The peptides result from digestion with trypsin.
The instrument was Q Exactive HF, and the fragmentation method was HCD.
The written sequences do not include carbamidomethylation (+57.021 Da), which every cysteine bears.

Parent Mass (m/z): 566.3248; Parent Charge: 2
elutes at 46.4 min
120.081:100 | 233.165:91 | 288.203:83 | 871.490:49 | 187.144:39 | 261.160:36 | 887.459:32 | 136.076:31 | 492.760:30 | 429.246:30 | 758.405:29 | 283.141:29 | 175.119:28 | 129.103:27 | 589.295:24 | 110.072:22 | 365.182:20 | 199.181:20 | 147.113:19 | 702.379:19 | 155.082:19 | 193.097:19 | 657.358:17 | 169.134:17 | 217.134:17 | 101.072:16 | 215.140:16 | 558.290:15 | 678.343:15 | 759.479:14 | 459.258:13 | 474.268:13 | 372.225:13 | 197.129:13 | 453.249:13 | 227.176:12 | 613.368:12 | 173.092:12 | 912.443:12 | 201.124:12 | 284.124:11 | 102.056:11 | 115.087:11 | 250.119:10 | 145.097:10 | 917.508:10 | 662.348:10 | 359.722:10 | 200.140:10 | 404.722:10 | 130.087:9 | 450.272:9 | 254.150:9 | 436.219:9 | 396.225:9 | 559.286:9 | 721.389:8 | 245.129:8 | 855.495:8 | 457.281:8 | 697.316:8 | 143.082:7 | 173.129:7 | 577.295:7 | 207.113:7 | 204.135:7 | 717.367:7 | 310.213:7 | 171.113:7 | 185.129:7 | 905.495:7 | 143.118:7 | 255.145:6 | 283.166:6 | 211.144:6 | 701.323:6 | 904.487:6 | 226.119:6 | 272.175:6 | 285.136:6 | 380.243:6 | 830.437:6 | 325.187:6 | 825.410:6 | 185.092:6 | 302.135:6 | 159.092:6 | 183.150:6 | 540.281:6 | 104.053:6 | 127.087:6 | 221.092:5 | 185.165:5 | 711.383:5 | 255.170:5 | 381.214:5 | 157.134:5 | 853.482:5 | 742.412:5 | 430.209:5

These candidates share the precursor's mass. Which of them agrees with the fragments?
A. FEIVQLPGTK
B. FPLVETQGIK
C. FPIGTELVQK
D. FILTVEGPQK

The answer is D, FILTVEGPQK.

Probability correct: 0.99
Annotation:
m/z 147.113: y1
m/z 372.225: y3
m/z 429.246: y4
m/z 558.290: y5
m/z 657.358: y6
m/z 758.405: y7
m/z 871.490: y8
m/z 261.160: b2
m/z 129.103: y1-H2O
m/z 130.087: y1-NH3
m/z 540.281: y5-H2O
m/z 853.482: y8-H2O
m/z 457.281: b4-H2O
m/z 742.412: b7-H2O
m/z 233.165: a2
m/z 283.141: int GPQ
m/z 284.124: int EGP
m/z 101.072: immonium Q
m/z 102.056: immonium E
m/z 120.081: immonium F